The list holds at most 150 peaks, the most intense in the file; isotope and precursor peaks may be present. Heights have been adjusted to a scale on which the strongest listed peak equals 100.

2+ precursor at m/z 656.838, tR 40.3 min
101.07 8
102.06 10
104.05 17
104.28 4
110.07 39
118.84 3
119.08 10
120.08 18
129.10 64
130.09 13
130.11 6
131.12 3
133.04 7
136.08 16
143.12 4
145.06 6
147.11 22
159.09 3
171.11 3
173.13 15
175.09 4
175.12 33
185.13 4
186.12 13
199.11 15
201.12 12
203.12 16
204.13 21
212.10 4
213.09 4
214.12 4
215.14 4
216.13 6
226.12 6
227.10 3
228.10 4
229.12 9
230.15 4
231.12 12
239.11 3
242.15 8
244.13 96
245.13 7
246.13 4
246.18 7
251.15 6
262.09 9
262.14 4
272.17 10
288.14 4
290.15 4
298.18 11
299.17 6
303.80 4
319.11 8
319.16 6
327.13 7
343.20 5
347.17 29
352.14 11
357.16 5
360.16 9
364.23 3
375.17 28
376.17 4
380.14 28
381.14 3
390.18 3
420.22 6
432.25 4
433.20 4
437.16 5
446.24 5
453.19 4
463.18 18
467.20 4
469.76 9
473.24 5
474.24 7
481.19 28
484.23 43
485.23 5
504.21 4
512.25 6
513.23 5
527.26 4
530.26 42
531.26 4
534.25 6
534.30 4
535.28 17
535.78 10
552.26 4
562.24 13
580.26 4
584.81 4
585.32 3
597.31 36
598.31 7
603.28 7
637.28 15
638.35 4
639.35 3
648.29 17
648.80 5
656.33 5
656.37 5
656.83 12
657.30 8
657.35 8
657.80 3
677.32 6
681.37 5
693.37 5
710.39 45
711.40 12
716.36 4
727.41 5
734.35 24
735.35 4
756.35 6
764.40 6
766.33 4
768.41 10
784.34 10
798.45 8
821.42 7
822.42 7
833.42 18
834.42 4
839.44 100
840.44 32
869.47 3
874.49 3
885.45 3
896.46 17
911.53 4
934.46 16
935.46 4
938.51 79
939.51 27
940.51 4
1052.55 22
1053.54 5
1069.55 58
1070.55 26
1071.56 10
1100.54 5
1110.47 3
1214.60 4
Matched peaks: Imm-E = 102.06, Imm-M = 104.05, Imm-H = 110.07, b2 = 145.06, y1 = 175.12, int. VE-28 = 201.12, int. VM-28 = 203.12, a3 = 216.13, b3-18 = 226.12, int. VE = 229.12, int. VM = 231.12, b3 = 244.13, b3 13C = 245.13, int. LH = 251.15, int. GVM = 288.14, y2 = 290.15, y3 = 347.17, b4-18 = 357.16, int. MVE = 360.16, int. LLH = 364.23, b4 = 375.17, b4 13C = 376.17, y7(2+) = 420.22, a5 = 446.24, y4-17 = 467.20, y8(2+) = 469.76, int. MVEL = 473.24, b5 = 474.24, y4 = 484.23, y4 13C = 485.23, y9(2+) = 535.28, y9(2+) 13C = 535.78, y10(2+) = 584.81, y10(2+) 13C = 585.32, y5 = 597.31, y5 13C = 598.31, b6 = 603.28, y6-17 = 693.37, y6 = 710.39, y6 13C = 711.40, b7 = 716.36, y7-18 = 821.42, y7 = 839.44, y7 13C = 840.44, y8 = 938.51, y8 13C = 939.51, y8 13C2 = 940.51, y9 = 1069.55, y9 13C = 1070.55, y9 13C2 = 1071.56
Potential peptides:
* SGVMVELLHGDR: confident, 99%
Chemical formula: C55H93N17O18S

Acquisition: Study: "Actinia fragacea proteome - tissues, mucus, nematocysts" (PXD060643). This sample is of Actinia fragacea origin. Conditions of this sample: extract: SDT buffer protein extract, trypsin digest. Proteolytic enzyme: trypsin. The mass spectrometer used was Q Exactive HF, with HCD as the fragmentation method.